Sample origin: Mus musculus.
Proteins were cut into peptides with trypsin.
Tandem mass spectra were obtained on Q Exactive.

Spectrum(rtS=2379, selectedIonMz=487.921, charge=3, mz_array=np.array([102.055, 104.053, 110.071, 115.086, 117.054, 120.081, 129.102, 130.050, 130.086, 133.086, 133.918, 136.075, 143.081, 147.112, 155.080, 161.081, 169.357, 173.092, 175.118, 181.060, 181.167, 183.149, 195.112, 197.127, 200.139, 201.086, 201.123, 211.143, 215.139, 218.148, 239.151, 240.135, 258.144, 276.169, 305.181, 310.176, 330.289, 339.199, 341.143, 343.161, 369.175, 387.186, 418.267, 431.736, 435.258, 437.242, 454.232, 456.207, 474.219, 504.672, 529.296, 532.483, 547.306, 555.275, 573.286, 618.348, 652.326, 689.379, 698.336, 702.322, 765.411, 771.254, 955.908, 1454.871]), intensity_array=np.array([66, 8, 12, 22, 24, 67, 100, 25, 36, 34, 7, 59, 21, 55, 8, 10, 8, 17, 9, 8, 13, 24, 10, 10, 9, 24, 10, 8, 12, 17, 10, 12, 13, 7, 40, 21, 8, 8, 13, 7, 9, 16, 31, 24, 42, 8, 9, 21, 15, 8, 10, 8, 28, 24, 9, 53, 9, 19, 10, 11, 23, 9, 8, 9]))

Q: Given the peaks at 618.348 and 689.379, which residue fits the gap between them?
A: A gap of 71.031 fits alanine (A), residue mass 71.037.

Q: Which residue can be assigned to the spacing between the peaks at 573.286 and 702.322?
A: They sit 129.036 apart, and that matches glutamate (E) (residue mass 129.043).

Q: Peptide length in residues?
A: A total of 14 residues.

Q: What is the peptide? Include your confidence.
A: [Acetyl]-SEKSVEAAAELSAK
Certainty: 95%
Lower-ranked matches: none

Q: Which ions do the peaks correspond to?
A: y1-H2O+ = 129.102 | a1+ = 102.055 | y1+ = 147.112 | y6+ = 618.348 | y3+ = 305.181 | y1-NH3+ = 130.086 | y4+ = 418.267 | y5+ = 547.306 | b1+ = 130.050 | b5-H2O+ = 555.275 | b4-H2O+ = 456.207 | y7+ = 689.379 | y2+ = 218.148 | b3+ = 387.186 | b4+ = 474.219 | b6+ = 702.322 | y5-H2O+ = 529.296 | y2-NH3+ = 201.123 | b5+ = 573.286 | y2-H2O+ = 200.139 | b3-H2O+ = 369.175 | int EAAA = 343.161

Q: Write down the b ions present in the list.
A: b1, b3, b4, b5 and b6.

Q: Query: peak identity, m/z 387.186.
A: Peak at m/z 387.186, assigned b3+: the first 3 residues (SEK), charge 1+.

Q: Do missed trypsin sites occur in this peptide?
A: No cut occurred after K3, so the count is 1.